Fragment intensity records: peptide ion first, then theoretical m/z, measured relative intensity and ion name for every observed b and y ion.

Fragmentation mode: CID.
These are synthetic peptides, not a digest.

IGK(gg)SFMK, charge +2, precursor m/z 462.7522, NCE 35
    [147.113, 13] "y1"
    [171.113, 9] "b2"
    [278.153, 15] "y2"
    [377.699, 44] "y5^2"
    [389.699, 1] "b6^2"
    [406.210, 59] "y6^2"
    [413.251, 39] "b3"
    [425.222, 17] "y3"
    [500.283, 6] "b4"
    [512.254, 54] "y4"
    [647.351, 13] "b5"
    [754.392, 46] "y5"
    [778.392, 44] "b6"
    [811.413, 100] "y6"

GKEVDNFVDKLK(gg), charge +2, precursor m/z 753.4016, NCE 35
    [261.156, 22] "y1"
    [315.166, 9] "b3"
    [322.156, 1] "b6^2"
    [374.240, 19] "y2"
    [395.690, 6] "b7^2"
    [414.235, 10] "b4"
    [432.253, 2] "y6^2"
    [445.224, 5] "b8^2"
    [489.274, 2] "y7^2"
    [502.335, 32] "y3"
    [529.262, 44] "b5"
    [546.788, 1] "y8^2"
    [566.785, 2] "b10^2"
    [596.322, 2] "y9^2"
    [617.362, 27] "y4"
    [623.327, 22] "b11^2"
    [643.305, 24] "b6"
    [716.430, 38] "y5"
    [724.891, 25] "y11^2"
    [790.373, 9] "b7"
    [863.499, 100] "y6"
    [889.441, 16] "b8"
    [977.541, 59] "y7"
    [1004.468, 29] "b9"
    [1092.568, 27] "y8"
    [1132.563, 18] "b10"
    [1191.637, 15] "y9"
    [1245.647, 34] "b11"
    [1320.679, 11] "y10"

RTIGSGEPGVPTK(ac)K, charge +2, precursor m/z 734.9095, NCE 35
    [317.218, 10] "y2"
    [351.182, 8] "b7^2"
    [418.266, 4] "y3"
    [428.262, 7] "b4"
    [477.754, 9] "b10^2"
    [515.319, 52] "y4"
    [572.315, 3] "b6"
    [606.335, 1] "y12^2"
    [614.387, 2] "y5"
    [661.857, 3] "b13^2"
    [671.409, 5] "y6"
    [701.358, 40] "b7"
    [768.461, 31] "y7"
    [798.410, 1] "b8"
    [855.432, 5] "b9"
    [954.525, 100] "y9"
    [1051.553, 1] "b11"
    [1098.579, 2] "y11"
    [1152.601, 7] "b12"
    [1312.711, 1] "y13"
    [1322.706, 7] "b13"

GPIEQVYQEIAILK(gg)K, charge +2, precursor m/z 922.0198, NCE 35
    [268.166, 1] "b3"
    [389.251, 27] "y2"
    [397.208, 8] "b4"
    [502.335, 54] "y3"
    [525.267, 8] "b5"
    [528.824, 6] "y8^2"
    [615.419, 33] "y4"
    [624.335, 18] "b6"
    [659.890, 3] "y10^2"
    [686.456, 51] "y5"
    [723.919, 3] "y11^2"
    [787.398, 13] "b7"
    [788.441, 15] "y12^2"
    [799.540, 28] "y6"
    [844.983, 2] "y13^2"
    [848.967, 4] "b14^2"
    [893.509, 13] "y14^2"
    [928.583, 13] "y7"
    [1044.500, 12] "b9"
    [1056.641, 33] "y8"
    [1157.584, 19] "b10"
    [1219.704, 100] "y9"
    [1228.621, 25] "b11"
    [1318.773, 35] "y10"
    [1341.705, 35] "b12"
    [1446.832, 19] "y11"
    [1454.789, 12] "b13"
    [1575.874, 6] "y12"
    [1688.958, 1] "y13"
    [1696.927, 4] "b14"

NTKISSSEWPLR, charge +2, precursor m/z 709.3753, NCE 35
    [216.098, 2] "b2"
    [344.193, 5] "b3"
    [385.256, 18] "y3"
    [457.277, 23] "b4"
    [544.309, 7] "b5"
    [565.777, 1] "b10^2"
    [571.335, 27] "y4"
    [601.830, 50] "y10^2"
    [631.341, 2] "b6"
    [652.354, 14] "y11^2"
    [700.378, 37] "y5"
    [787.410, 12] "y6"
    [847.416, 9] "b8"
    [874.442, 19] "y7"
    [961.474, 100] "y8"
    [1033.495, 11] "b9"
    [1074.558, 63] "y9"
    [1202.653, 7] "y10"
    [1243.632, 3] "b11"

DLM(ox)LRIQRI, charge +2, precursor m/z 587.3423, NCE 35
    [376.154, 3] "b3"
    [399.769, 7] "y6^2"
    [416.262, 7] "y3"
    [473.287, 23] "y7^2"
    [521.795, 33] "b8^2"
    [529.829, 100] "y8^2"
    [886.482, 3] "b7"

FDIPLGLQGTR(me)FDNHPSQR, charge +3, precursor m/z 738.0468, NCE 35
    [263.103, 2] "b2"
    [369.686, 2] "y6^2"
    [376.187, 2] "b3"
    [473.239, 1] "b4"
    [487.262, 4] "y4"
    [586.324, 2] "b5"
    [606.840, 7] "b11^2"
    [624.321, 1] "y5"
    [636.316, 1] "y10^2"
    [643.345, 1] "b6"
    [664.826, 4] "y11^2"
    [680.375, 2] "b12^2"
    [728.856, 14] "y12^2"
    [785.398, 3] "y13^2"
    [813.908, 16] "y14^2"
    [863.439, 6] "b15^2"
    [870.450, 8] "y15^2"
    [884.488, 1] "b8"
    [918.977, 100] "y16^2"
    [975.519, 6] "y17^2"
    [1033.032, 3] "y18^2"

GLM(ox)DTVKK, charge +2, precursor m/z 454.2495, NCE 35
    [147.113, 14] "y1"
    [171.113, 19] "b2"
    [275.208, 11] "y2"
    [318.148, 4] "b3"
    [369.197, 100] "y6^2"
    [374.276, 6] "y3"
    [381.197, 2] "b7^2"
    [425.739, 18] "y7^2"
    [433.175, 19] "b4"
    [475.324, 28] "y4"
    [534.223, 7] "b5"
    [590.351, 42] "y5"
    [633.291, 18] "b6"
    [737.386, 67] "y6"
    [761.386, 2] "b7"